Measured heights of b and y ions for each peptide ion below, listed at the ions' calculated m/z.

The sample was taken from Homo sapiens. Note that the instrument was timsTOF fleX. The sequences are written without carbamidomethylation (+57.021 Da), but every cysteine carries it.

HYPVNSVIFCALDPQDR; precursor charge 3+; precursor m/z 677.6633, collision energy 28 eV
peak(399.201, 73.34) b7(2+)
peak(515.257, 31.10) y4
peak(529.277, 76.32) b9(2+)
peak(630.284, 43.70) y5
peak(698.326, 100.00) b6
peak(743.368, 32.59) y6
peak(814.405, 25.93) y7
peak(910.478, 26.66) b8
peak(974.436, 44.43) y8
peak(1121.504, 34.81) y9
peak(1234.589, 6.67) y10

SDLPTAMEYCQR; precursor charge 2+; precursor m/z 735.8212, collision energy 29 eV
peak(316.150, 31.40) b3
peak(463.208, 13.37) y3
peak(514.251, 61.04) b5
peak(585.288, 47.09) b6
peak(626.271, 100.00) y4
peak(716.328, 50.59) b7
peak(755.314, 35.47) y5
peak(845.371, 26.17) b8
peak(886.355, 51.76) y6
peak(957.392, 41.87) y7
peak(1008.434, 14.54) b9
peak(1058.439, 11.63) y8
peak(1155.492, 49.41) y9
peak(1296.524, 46.51) b11

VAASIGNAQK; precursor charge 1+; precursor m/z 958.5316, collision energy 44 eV
peak(346.208, 100.00) y3
peak(460.251, 84.62) y4
peak(517.273, 41.75) y5
peak(684.367, 68.12) b8
peak(717.389, 43.95) y7
peak(788.426, 26.37) y8

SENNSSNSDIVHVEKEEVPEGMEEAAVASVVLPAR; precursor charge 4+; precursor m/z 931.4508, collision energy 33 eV
peak(343.209, 70.61) y3
peak(456.287, 74.12) y9(2+)
peak(456.293, 100.00) y4
peak(555.361, 88.23) y5
peak(741.462, 67.04) y7
peak(812.499, 61.18) y8
peak(1182.684, 54.10) y12
peak(1406.614, 34.11) b26(2+)

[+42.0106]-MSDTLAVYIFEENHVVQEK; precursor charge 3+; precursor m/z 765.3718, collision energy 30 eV
peak(760.355, 100.00) b7
peak(852.933, 7.56) y14(2+)
peak(923.418, 57.96) b8
peak(982.495, 72.27) y8
peak(1009.980, 40.34) b17(2+)
peak(1036.502, 24.36) b9
peak(1111.538, 30.26) y9
peak(1183.570, 41.17) b10
peak(1312.613, 57.96) b11

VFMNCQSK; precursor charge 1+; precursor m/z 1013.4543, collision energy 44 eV
peak(522.234, 73.97) y4
peak(636.277, 76.71) y5
peak(767.317, 100.00) y6
peak(780.317, 31.52) b6
peak(914.386, 64.40) y7

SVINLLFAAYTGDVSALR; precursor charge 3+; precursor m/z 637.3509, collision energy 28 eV
peak(288.203, 39.28) y2
peak(300.192, 100.00) b3
peak(446.272, 26.03) y4
peak(527.319, 23.47) b5
peak(545.341, 33.15) y5
peak(562.291, 36.23) y11(2+)
peak(640.403, 20.41) b6
peak(660.367, 34.18) y6
peak(717.389, 55.08) y7
peak(787.471, 25.00) b7
peak(805.930, 47.46) y15(2+)
peak(818.437, 48.46) y8
peak(858.508, 50.00) b8
peak(929.545, 29.59) b9
peak(981.500, 23.97) y9
peak(1052.537, 16.32) y10
peak(1270.643, 28.05) y12